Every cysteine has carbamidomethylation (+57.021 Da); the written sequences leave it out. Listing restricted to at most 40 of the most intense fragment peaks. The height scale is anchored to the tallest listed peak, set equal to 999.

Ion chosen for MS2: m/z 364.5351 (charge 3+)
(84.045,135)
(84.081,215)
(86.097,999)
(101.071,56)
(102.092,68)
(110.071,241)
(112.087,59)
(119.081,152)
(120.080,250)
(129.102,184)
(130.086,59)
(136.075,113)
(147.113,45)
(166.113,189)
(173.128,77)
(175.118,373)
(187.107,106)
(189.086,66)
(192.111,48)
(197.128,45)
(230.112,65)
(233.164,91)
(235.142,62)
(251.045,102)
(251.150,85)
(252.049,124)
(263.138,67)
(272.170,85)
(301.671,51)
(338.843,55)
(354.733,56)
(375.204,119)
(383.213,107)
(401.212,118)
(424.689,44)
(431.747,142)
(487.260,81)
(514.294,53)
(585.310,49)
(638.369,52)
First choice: TQIFVGDRR
Certainty: 0.99
Alternatives: n/a
PTMs: none | Calculated monoisotopic mass: 1090.5883 Da | Precursor error: -4.5 ppm | Explained intensity: 50% | Bond coverage: 5 of 8 | Precursor neutral mass: 1090.583 Da | Order not shown by the fragments: T1-Q2, V5-D7
Marked peaks:
84.045,Imm-Q-NH3
86.097,Imm-L/I
101.071,Imm-Q
112.087,Imm-R-NH3
120.080,Imm-F
166.113,y2++
175.118,y1
230.112,b2
301.671,y5++
375.204,y6++
431.747,y7++
487.260,y8-NH3++
585.310,y5-NH3

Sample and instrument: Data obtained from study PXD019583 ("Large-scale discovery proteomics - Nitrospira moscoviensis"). The sample was prepared from Nitrospira moscoviensis. The sample: run type: fraction series; strain: M-1; genome: NZ_CP011801.1; material: cells; medium: NOB mineral salts medium with nitrite; setting: membrane bioreactor, steady state; extract: soluble protein fraction, high pH reversed-phase fractionated; fraction: high pH fraction 8. enzyme=trypsin. Mass spectrometer: Q Exactive.